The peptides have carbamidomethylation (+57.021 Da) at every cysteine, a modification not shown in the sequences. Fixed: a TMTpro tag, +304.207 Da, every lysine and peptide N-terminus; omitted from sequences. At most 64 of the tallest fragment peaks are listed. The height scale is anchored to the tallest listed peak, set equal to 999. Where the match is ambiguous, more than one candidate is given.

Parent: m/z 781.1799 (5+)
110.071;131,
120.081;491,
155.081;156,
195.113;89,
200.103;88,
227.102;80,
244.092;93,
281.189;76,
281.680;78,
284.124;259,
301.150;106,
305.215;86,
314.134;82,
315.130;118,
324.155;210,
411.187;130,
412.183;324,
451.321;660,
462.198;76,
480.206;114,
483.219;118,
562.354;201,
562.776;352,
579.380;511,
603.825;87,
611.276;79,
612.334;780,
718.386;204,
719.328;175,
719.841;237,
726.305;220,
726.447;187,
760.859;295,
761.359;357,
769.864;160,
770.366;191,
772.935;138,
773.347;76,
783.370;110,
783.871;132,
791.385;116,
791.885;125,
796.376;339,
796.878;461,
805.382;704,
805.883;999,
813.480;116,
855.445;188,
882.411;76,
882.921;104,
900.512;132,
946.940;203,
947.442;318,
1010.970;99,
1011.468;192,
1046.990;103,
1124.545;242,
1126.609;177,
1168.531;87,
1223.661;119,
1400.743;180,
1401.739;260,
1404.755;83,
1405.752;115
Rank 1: EFHHGPDPTDTAPGEQAQDVASSPPESSFQK [near certain]
Modifications: only the fixed ones | Molecular formula: C157[13C]14H255N41[15N]4O59 | Calculated monoisotopic mass: 3900.8688 Da | Explained intensity: 80% | Cleavages seen: 14 of 30 | Source protein: Endoplasmic reticulum resident protein 44 (ERP44, Q9BS26) | Location: 359-389 | Taxon: Homo sapiens | Precursor neutral mass: 3900.863 Da | Residues whose order the peaks leave open: E1-H3, G5-D7, P8-T11, P13-E15, A17-S23, P25-E26
Fragment ions:
- 451.32: y1
- 579.38: y2
- 726.45: y3
- 813.48: y4
- 900.51: y5
- 1126.61: y7
- 1223.66: y8
- 612.33: y8++
- 718.39: b3
- 855.45: b4
- 1124.55: b7
- 562.78: b7++
- 769.86: b11++
- 805.38: b12++
- 946.94: b15++
- 1010.97: b16++
- 562.35: y2-NH3
- 281.68: y2-NH3++
- 603.83: y8-NH3++
- 760.86: b11-H2O++
- 796.38: b12-H2O++
- 155.08: internal GP
- 195.11: internal PP
- 200.10: internal QA
- 227.10: internal PE
- 244.09: internal QD
- 284.12: internal PGE
- 314.13: internal DPT
- 315.13: internal GEQ
- 324.16: internal PPE
- 411.19: internal PDPT
- 412.18: internal PGEQ
- 483.22: internal PGEQA
- 611.28: internal PGEQAQ
- 110.07: immonium H
- 120.08: immonium F
- 305.22: intact tag
- 761.36: b11-H2O++ isotope
- 770.37: b11++ isotope
- 796.88: b12-H2O++ isotope
- 805.88: b12++ isotope
- 947.44: b15++ isotope
- 1011.47: b16++ isotope

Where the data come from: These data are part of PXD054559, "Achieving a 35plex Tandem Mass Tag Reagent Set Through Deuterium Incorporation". The origin of the sample is Homo sapiens. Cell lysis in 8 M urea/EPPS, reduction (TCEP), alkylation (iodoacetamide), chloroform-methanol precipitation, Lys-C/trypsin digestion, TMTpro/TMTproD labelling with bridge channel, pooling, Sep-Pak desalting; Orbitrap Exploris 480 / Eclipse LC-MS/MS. Sample details: material: cells. Digest: trypsin. Precursors were fragmented using HCD.